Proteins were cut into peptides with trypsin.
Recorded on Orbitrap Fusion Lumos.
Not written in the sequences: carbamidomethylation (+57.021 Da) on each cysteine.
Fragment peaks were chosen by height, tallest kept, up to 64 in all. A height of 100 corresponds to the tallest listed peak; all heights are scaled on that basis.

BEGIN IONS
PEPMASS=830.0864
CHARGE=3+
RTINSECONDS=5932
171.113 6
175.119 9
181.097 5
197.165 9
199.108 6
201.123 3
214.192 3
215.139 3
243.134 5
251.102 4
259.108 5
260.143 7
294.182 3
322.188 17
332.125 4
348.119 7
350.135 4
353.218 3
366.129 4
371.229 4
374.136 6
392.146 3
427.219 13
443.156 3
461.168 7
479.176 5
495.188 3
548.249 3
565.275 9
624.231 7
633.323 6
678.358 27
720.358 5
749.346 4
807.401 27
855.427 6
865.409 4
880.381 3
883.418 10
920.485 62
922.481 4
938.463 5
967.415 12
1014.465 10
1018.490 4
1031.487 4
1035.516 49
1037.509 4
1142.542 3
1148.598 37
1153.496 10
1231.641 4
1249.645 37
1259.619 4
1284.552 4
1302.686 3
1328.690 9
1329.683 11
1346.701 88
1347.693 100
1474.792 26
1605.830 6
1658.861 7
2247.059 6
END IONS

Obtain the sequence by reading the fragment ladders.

With a charge of 3+, the precursor at m/z 830.0864 amounts to 2487.237 Da as a neutral molecule.

y fragments, read from the C-terminus, starting with one water and one proton (19.018):
y1 175.119: +156.101 = R
y2 322.188: +147.069 = F
y4 565.275: +243.087 = a mass that would fit D + Q, or E + N, or G + W
y5 678.358: +113.083 = L/I
y6 807.401: +129.043 = E
y7 920.485: +113.084 = L/I
y8 1035.516: +115.031 = D
y9 1148.598: +113.082 = L/I
y10 1249.645: +101.047 = T
y11 1346.701: +97.056 = P
y12 1474.792: +128.091 = K
y13 1605.830: +131.038 = M
y 2247.059: +641.229 = a gap, left open
End of the y ladder to MH+: 241.19 = a mass that would fit K + L/I

b series read N-terminus first; origin at a proton (1.007):
b 371.229: +370.222 = a gap, left open
b 633.323: +262.094 = a mass that would fit D + F, or M + M
b 720.358: +87.035 = S
b 883.418: +163.060 = Y
b 1014.465: +131.047 = M

b 371.229 plus y 2247.059 differs from the neutral mass plus two protons by 129.04 = E

From these steps alone: <gap 241.19>E<gap 262.094>SYMKPTLDLEL<gap 243.087>FR. L is written for L/I.

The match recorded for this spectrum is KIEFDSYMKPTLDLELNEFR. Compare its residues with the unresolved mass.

241.19: KI, 241.179 by calculation
262.094: FD, 262.095 by calculation
243.087: NE, 243.086 by calculation
Its calculated mass is 2487.236 Da, and the precursor gives 2487.237.

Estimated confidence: 99%
Marked peaks:
mz,ion
1347.693,y11 M+1
1346.701,y11
920.485,y7
1035.516,y8
1148.598,y9
1249.645,y10
807.401,y6
678.358,y5
1474.792,y12
322.188,y2
427.219,internal PTLD
1329.683,y11-NH3
883.418,b7
1014.465,b8
1328.690,y11-H2O
565.275,y4
175.119,y1
260.143,internal MK
348.119,internal DSY-H2O
2247.059,y18
199.108,internal PT
855.427,a7
633.323,b5
171.113,internal PT-CO
1605.830,y13
374.136,internal EFD-H2O
720.358,b6
243.134,internal IE
181.097,internal PT-H2O
479.176,internal EFDS
350.135,internal FDS
1231.641,y10-H2O
1018.490,y8-NH3
865.409,b7-H2O
332.125,internal FDS-H2O
366.129,internal DSY
251.102,internal SY
371.229,b3
214.192,a2
548.249,y4-NH3
215.139,internal TL
353.218,b3-H2O
392.146,internal EFD